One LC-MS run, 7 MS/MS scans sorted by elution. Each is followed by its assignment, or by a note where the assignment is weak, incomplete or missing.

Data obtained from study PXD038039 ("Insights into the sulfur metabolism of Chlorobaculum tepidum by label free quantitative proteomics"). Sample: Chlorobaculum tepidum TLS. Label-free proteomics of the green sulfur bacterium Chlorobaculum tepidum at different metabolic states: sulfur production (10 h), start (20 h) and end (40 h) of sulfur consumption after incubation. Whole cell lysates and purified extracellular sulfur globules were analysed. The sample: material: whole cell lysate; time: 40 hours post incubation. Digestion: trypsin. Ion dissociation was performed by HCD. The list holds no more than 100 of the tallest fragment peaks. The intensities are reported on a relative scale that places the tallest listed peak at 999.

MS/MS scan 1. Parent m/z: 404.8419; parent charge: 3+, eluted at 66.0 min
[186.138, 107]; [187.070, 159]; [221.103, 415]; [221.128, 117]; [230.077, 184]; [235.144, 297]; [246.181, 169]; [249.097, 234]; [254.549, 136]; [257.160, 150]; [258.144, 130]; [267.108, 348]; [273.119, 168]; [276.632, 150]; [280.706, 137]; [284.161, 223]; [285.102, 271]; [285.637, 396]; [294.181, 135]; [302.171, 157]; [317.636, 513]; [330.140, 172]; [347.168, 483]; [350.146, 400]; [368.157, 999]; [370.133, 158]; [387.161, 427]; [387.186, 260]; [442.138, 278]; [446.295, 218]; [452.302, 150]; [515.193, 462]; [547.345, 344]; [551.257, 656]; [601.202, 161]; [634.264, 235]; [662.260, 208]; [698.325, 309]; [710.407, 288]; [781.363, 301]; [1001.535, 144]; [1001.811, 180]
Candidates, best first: {"TEHM(ox)FFGGDR": "very likely"}
Precursor error: +0.8 ppm | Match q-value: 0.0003 | Species: Chlorobaculum tepidum
Fragment matches:
mz,ion
230.077,int. GGD
249.097,b_4-H2O++
273.119,y_2-NH3
330.140,y_3-NH3
347.168,y_3
350.146,b_3-H2O
368.157,b_3
387.161,y_4-NH3
515.193,b_4
551.257,y_5
634.264,a_5
662.260,b_5
698.325,y_6
781.363,y_7-CH4SO

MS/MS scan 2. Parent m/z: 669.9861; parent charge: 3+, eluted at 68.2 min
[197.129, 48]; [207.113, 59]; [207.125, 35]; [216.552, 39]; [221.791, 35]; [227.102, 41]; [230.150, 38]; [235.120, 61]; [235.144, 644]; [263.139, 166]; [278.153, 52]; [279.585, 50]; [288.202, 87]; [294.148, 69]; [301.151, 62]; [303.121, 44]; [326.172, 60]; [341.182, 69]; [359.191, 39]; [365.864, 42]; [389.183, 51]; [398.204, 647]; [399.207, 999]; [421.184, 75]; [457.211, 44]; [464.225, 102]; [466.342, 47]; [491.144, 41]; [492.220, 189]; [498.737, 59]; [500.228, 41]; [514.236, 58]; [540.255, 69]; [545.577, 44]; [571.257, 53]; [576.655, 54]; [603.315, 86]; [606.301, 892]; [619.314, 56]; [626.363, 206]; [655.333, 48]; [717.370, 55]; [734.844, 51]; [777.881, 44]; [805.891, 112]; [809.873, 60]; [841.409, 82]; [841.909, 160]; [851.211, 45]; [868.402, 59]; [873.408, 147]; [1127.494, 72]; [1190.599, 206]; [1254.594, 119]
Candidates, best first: {"VYAGPEHPHAAQM(ox)PVEMK": "toss-up"}
Fragment matches:
mz,ion
235.144,a_2
263.139,b_2
278.153,y_2
389.183,y_3-H2O
603.315,y_5
841.409,y_16-CH4SO++
841.909,y_16-CH4SO++ isotope
873.408,y_16++
1190.599,y_11-CH4SO
1254.594,y_11

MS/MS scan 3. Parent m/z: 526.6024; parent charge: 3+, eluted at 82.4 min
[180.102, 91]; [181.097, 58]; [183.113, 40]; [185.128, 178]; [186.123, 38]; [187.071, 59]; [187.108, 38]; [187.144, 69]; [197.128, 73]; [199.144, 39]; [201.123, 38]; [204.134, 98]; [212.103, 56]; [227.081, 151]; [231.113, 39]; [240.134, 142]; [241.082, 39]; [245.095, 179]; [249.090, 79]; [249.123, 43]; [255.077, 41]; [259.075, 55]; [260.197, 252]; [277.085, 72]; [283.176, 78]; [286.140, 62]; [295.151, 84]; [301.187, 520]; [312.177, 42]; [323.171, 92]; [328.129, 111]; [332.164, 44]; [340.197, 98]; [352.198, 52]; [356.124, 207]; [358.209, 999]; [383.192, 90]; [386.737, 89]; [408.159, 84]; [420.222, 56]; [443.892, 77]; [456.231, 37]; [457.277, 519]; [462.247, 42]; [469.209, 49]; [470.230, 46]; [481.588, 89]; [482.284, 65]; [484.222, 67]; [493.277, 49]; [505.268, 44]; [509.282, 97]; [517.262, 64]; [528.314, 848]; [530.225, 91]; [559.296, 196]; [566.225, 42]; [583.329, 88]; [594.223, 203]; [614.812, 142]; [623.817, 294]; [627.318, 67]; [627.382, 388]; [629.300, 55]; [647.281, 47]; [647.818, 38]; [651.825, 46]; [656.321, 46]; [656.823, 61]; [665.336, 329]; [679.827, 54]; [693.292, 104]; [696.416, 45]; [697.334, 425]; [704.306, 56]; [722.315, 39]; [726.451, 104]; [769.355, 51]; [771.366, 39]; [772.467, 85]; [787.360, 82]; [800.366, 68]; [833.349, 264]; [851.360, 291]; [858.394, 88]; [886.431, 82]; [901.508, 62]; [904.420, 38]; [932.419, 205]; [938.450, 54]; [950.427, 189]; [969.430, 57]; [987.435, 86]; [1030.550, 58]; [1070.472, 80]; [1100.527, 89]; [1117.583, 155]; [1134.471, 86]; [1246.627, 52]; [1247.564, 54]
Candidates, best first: {"EKPM(ox)YGEVVAVGPGK picked at isotope +1": "very likely"}
Fragment matches:
mz,ion
186.123,y_2-H2O
187.071,int. GE
187.108,y_2-NH3
199.144,int. VV
204.134,y_2
212.103,int. GPG
240.134,b_2-H2O
245.095,int. PM(ox)
283.176,y_3-H2O
286.140,int. GEV
301.187,y_3
340.197,y_4-H2O
358.209,y_4
408.159,int. PM(ox)Y
457.277,y_5
484.222,b_4-H2O
528.314,y_6
594.223,int. PM(ox)YGE
627.382,y_7
647.281,b_5-H2O
651.825,y_13-NH3++
693.292,int. PM(ox)YGEV
704.306,b_6-H2O
722.315,b_6
726.451,y_8
787.360,b_7-CH4SO
833.349,b_7-H2O
851.360,b_7
886.431,b_8-CH4SO
932.419,b_8-H2O
950.427,b_8
Probably co-isolated: ALM(ox)ESEELRNELK, 3+, precursor 526.60. Ions: b_2 185.128, y_2 260.197, b_3 332.164, y_6 772.467, y_7 901.508, y_8 1030.550, y_9 1117.583, y_10 1246.627

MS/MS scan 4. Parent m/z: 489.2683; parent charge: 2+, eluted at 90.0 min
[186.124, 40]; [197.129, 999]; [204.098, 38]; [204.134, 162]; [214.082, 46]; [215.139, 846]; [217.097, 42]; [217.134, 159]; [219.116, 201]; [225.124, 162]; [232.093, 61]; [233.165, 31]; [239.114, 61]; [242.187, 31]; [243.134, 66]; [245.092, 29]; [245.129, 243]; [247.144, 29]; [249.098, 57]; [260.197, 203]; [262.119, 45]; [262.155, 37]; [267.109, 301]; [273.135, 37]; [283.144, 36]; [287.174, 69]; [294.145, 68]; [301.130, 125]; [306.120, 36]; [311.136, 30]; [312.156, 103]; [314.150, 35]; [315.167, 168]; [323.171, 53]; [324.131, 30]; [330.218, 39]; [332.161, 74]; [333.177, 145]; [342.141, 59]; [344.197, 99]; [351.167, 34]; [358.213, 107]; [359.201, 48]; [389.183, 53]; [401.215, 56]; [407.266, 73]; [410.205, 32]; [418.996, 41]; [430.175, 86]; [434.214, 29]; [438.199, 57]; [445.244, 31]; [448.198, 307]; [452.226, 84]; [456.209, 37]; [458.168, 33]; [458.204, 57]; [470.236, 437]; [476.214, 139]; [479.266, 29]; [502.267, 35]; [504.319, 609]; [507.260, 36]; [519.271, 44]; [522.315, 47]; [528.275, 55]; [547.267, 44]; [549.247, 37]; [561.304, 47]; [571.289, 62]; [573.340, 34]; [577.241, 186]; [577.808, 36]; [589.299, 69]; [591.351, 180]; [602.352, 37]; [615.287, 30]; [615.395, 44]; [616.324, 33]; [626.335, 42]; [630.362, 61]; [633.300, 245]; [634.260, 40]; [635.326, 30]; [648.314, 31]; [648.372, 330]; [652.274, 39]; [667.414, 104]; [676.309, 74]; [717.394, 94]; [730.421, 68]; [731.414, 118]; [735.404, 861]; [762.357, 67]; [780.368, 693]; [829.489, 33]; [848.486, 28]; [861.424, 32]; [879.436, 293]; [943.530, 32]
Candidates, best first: {"ELSGSPFIK": "near certain"}
Precursor error: -0.9 ppm | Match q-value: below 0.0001 | Species: Chlorobaculum tepidum
Fragment matches:
mz,ion
214.082,int. SGS-H2O
215.139,a_2
225.124,b_2-H2O
232.093,int. SGS
242.187,y_2-H2O
243.134,b_2
260.197,y_2
287.174,y_5-H2O++
312.156,b_3-H2O
314.150,int. SPF-H2O
332.161,int. SPF
358.213,int. PFI
359.201,y_7-H2O++
389.183,int. GSPF
407.266,y_3
445.244,int. SPFI
456.209,b_5-H2O
504.319,y_4
573.340,y_5-H2O
591.351,y_5
630.362,y_6-H2O
648.372,y_6
717.394,y_7-H2O
735.404,y_7
848.486,y_8

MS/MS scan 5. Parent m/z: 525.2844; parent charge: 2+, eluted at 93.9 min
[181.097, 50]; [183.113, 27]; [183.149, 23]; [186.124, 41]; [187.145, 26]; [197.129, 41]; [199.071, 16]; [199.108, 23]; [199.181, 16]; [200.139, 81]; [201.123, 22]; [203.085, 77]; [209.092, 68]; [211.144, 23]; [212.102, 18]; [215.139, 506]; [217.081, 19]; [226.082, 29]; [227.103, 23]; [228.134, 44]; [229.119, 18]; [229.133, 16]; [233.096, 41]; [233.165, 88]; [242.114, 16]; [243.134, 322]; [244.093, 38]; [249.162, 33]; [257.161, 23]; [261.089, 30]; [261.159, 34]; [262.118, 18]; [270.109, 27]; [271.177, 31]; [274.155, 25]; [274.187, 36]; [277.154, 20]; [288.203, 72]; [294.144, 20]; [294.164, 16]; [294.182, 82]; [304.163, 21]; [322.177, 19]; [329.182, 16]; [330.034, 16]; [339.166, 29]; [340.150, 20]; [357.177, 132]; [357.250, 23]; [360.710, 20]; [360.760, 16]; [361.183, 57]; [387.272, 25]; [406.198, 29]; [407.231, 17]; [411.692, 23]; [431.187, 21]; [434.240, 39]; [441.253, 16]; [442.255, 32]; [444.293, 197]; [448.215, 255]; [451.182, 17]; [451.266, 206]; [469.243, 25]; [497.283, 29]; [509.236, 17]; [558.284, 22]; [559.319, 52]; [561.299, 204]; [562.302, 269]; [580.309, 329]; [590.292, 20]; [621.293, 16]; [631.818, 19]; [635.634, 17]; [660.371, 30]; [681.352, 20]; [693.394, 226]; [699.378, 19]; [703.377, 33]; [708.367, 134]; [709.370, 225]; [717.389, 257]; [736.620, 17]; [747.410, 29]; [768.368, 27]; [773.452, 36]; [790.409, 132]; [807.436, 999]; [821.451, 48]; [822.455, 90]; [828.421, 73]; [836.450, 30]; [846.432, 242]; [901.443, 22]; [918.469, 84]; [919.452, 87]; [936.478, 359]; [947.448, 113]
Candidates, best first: {"LENLEYLR": "near certain"}
Precursor error: -1.0 ppm | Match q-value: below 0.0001 | Species: Chlorobaculum tepidum
Fragment matches:
mz,ion
200.139,int. NL-CO
215.139,a_2
226.082,int. EN-H2O
228.134,int. NL
243.134,b_2
244.093,int. EN
249.162,int. YL-CO
271.177,y_2-NH3
277.154,int. YL
288.203,y_2
329.182,a_3
339.166,b_3-H2O
340.150,b_3-NH3
357.177,b_3
406.198,int. LEY
434.240,y_3-NH3
451.266,y_3
562.302,y_4-H2O
580.309,y_4
693.394,y_5
790.409,y_6-NH3
807.436,y_6
918.469,y_7-H2O
919.452,y_7-NH3
936.478,y_7
Probably co-isolated: EPIFLSGER, 2+, precursor 524.28. Ions: b_2 227.103, y_2 304.163, y_3 361.183, y_4 448.215, y_5 561.299, y_6 708.367, y_7 821.451

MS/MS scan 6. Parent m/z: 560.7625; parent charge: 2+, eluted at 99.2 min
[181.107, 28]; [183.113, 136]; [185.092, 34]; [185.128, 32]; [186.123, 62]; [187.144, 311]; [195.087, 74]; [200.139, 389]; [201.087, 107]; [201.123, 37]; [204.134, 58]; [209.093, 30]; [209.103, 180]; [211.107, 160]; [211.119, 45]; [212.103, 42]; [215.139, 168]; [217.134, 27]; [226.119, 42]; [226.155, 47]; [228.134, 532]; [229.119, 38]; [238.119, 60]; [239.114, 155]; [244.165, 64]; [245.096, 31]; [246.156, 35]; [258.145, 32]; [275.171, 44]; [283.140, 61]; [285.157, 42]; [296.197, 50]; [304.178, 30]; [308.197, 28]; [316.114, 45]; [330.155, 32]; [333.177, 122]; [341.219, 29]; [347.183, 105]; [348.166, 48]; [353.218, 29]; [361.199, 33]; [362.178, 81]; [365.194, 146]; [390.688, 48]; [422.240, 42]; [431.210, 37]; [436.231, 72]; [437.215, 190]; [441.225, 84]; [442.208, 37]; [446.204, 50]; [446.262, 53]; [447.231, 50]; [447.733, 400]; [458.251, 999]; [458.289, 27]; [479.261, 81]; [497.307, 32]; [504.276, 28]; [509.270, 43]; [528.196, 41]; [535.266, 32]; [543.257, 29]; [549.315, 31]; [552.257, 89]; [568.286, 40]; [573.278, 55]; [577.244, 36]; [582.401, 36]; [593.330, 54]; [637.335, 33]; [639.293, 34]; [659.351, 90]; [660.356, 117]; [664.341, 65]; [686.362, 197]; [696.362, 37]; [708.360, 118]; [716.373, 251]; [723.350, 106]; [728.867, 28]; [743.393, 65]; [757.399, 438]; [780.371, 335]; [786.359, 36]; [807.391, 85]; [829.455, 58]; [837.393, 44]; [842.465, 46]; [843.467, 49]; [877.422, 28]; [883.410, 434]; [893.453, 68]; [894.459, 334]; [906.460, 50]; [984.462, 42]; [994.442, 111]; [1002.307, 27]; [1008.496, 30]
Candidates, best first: {"(pyro)-QTAEDFLGEK": "very likely"}
Precursor error: +1.8 ppm | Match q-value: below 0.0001 | Species: Chlorobaculum tepidum
Fragment matches:
mz,ion
185.092,a_2
258.145,y_2-H2O
333.177,y_3
446.204,y_8-NH3++
446.262,y_4
528.196,b_5
552.257,p-NH3++
593.330,y_5
708.360,y_6
837.393,y_7
Probably co-isolated: LNIGPM(ox)GFAGK, 2+, precursor 560.80. Ions: y_2 204.134, b_2 228.134, y_3 275.171, b_3 341.219, y_4 422.240, y_5 479.261, y_7 723.350, y_8 780.371, y_9 893.453

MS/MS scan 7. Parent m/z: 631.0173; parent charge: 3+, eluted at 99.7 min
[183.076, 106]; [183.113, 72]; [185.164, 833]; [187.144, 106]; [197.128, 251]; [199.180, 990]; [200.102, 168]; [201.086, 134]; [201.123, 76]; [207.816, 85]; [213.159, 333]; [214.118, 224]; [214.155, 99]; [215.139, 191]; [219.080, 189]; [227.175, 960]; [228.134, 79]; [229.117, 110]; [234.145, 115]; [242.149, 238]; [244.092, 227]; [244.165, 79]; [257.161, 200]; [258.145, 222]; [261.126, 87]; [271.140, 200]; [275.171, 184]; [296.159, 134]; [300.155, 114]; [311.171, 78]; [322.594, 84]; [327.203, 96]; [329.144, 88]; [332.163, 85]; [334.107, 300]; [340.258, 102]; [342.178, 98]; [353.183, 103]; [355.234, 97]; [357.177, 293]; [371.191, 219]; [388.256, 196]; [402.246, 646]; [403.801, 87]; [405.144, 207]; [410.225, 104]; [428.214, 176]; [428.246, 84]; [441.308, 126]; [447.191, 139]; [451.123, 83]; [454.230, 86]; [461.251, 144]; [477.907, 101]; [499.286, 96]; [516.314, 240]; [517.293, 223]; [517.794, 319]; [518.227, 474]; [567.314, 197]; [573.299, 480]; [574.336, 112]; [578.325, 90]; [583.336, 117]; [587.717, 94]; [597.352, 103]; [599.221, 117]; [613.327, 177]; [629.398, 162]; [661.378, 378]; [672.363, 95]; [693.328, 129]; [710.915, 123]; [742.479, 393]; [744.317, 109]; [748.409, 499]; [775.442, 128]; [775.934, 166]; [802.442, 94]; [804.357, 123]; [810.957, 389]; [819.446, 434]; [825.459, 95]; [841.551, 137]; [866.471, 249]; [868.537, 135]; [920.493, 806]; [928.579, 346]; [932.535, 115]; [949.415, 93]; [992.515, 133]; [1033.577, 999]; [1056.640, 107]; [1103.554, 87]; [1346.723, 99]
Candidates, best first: {"AAQAEINHQSVLLQIQK": "near certain"}
Precursor error: -1.2 ppm | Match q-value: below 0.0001 | Species: Chlorobaculum tepidum
Fragment matches:
mz,ion
257.161,y_2-H2O
258.145,y_2-NH3
271.140,b_3
275.171,y_2
342.178,b_4
388.256,y_3
499.286,y_4-NH3
516.314,y_4
597.352,y_10++
629.398,y_5
710.915,y_12++
742.479,y_6
775.442,y_13++
802.442,y_14-NH3++
810.957,y_14++
841.551,y_7
866.471,y_15-NH3++
928.579,y_8
1056.640,y_9